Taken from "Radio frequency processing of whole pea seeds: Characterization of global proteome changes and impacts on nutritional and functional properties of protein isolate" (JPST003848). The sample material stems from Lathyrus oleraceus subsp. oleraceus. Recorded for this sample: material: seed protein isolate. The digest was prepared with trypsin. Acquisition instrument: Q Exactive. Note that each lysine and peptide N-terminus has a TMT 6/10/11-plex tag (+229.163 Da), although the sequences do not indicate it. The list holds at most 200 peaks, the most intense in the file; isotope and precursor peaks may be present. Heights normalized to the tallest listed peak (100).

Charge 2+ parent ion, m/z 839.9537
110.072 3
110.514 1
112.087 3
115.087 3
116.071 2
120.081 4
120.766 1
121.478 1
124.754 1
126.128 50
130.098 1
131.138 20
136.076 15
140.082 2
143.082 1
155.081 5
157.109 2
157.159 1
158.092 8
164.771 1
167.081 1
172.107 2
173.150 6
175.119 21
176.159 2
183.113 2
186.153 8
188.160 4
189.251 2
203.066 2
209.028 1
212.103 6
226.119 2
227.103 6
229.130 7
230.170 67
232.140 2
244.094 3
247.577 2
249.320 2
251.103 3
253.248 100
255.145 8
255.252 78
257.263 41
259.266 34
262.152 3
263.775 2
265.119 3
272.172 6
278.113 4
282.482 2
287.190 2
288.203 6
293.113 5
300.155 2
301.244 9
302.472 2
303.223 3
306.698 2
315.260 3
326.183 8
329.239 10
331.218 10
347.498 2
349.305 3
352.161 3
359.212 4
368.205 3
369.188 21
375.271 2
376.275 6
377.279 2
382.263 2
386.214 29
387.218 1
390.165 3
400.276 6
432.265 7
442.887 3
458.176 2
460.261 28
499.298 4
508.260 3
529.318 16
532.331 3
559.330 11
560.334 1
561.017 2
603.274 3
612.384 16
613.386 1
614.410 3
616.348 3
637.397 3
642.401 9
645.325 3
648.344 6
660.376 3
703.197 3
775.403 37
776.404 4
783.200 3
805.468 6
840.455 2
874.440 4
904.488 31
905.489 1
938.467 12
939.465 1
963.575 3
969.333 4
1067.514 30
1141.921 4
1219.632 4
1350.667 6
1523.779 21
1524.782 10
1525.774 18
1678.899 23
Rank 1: TEVTDYELIPGGR
Est. probability: 90%
Other possibilities: none
Calculated monoisotopic mass: 1677.8777 Da; Intensity explained: 43%; Precursor neutral mass: 1677.893 Da; Order taken from the database: P10-G11
Fragment ions: 175.119 y1 | 232.140 y2 | 386.214 y4 | 499.298 y5 | 612.384 y6 | 306.698 y6^2 | 904.488 y8 | 1219.632 y11 | 331.218 b1 | 460.261 b2 | 559.330 b3 | 660.376 b4 | 775.403 b5 | 938.467 b6 | 1067.514 b7 | 157.109 y1-18 | 158.092 y1-17 | 368.205 y4-18 | 369.188 y4-17 | 303.223 a1 | 432.265 a2 | 212.103 internal PGG | 112.087 Imm-R-17 | 136.076 Imm-Y | 230.170 tag ion | 126.128 tag reporter | 131.138 tag reporter | 387.218 y4 iso1 | 560.334 b3 iso1 | 613.386 y6 iso1 | 776.404 b5 iso1 | 905.489 y8 iso1 | 939.465 b6 iso1